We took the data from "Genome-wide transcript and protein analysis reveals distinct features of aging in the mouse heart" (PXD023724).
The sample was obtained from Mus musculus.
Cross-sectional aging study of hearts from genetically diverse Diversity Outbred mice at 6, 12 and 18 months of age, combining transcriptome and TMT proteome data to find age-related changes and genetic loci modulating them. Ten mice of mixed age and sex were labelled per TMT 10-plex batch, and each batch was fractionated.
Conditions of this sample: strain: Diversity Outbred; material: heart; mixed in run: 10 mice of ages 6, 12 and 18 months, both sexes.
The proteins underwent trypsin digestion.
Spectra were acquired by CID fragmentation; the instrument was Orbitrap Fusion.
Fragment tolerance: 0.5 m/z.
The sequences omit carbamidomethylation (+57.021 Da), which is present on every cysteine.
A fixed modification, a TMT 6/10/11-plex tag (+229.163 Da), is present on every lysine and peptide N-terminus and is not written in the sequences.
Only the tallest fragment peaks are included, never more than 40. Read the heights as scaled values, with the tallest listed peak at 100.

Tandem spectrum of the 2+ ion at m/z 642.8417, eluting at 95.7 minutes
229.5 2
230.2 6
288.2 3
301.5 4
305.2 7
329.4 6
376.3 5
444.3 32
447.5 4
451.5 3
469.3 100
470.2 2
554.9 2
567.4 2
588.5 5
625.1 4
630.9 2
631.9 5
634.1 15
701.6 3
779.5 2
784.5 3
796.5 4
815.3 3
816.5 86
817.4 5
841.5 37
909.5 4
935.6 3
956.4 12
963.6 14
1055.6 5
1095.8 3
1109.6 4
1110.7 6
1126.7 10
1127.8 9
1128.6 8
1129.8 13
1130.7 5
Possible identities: {"VDGSIDFFR": "99%"}
Molecular formula: C56[13C]4H90N13[15N]O17 | Matched intensity: 76% | Neutral mass: 1283.669 Da | Stretches of unproven order: none
Labelled peaks: 469.3 [y3]; 784.5 [y6]; 841.5 [y7]; 956.4 [y8]; 329.4 [b1]; 444.3 [b2]; 588.5 [b4]; 701.6 [b5]; 816.5 [b6]; 963.6 [b7]; 1110.7 [b8]; 305.2 [y2-NH3]; 567.4 [y4-NH3]; 301.5 [a1]; 935.6 [a7]; 634.1 [parent-H2O^2]; 470.2 [y3 13C]; 817.4 [b6 13C]